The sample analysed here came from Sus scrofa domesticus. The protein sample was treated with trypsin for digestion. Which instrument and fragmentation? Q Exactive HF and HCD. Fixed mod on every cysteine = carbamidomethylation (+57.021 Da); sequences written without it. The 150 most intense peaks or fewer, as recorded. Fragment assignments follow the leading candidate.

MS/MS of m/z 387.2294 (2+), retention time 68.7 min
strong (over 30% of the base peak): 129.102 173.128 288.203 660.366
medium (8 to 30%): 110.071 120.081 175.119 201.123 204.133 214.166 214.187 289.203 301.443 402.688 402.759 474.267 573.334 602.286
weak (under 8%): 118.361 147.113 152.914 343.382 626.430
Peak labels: 175.119 [y1 +R]; 288.203 [y2 +I]; 474.267 [y4 +AD]; 573.334 [y5 +V]; 660.366 [y6 +S]; 201.123 [b2 +LS]; 173.128 [a2]; 289.203 [y2+i]
Likeliest peptide: LSVADIR (98%)
Precursor mass error: -0.1 ppm
Share of listed intensity explained: 59%
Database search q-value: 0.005
Protein: Glucose-6-phosphate 1-dehydrogenase (G6PD, A0A0B8RVW4)
Protein positions: 75-81
Precursor neutral mass: 772.444 Da
Residues the ladder does not order: A4-D5